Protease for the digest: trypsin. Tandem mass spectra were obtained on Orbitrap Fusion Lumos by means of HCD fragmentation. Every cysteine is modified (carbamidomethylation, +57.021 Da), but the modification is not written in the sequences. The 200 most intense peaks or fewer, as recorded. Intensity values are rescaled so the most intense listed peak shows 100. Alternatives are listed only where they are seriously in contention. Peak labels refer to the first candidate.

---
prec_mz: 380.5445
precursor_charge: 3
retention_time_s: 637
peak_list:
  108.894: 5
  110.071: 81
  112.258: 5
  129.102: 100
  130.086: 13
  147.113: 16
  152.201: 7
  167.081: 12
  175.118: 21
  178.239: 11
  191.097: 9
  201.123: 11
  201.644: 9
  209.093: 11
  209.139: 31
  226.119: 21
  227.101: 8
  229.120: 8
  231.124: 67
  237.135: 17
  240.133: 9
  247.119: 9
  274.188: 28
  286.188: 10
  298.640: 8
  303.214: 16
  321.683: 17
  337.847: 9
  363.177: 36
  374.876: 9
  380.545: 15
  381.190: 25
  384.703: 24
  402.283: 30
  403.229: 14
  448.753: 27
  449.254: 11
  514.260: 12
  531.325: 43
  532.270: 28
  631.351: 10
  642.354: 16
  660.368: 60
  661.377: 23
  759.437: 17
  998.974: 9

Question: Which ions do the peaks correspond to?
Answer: y1 +K at 147.113; y2 +R at 303.214; y3 +V at 402.283; y3^2 at 201.644; y4 +E at 531.325; y5 +E at 660.368; y6 +V at 759.437; y7^2 +H at 448.753; b3^2 +DKH at 191.097; y1-H2O at 129.102; y1-NH3 at 130.086; y2-NH3 at 286.188; y5-H2O at 642.354; y5-H2O^2 at 321.683; b2-H2O at 226.119; b2-NH3 at 227.101; b3-H2O at 363.177; parent^3 at 380.545; int. VE-CO at 201.123; int. HV-CO at 209.139; int. VE at 229.120; int. HV at 237.135; int. EEVR at 514.260; imm. H at 110.071; y7^2 M+1 at 449.254; y5 M+1 at 661.377

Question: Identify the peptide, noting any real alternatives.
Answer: DKHVEEVRK, probability 99%

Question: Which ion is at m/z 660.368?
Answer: mz=660.368; ion=y5; description=the last 5 residues (EEVRK), charge 1+

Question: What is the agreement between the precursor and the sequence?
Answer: Expected m/z 380.5438; deviation +1.9 ppm.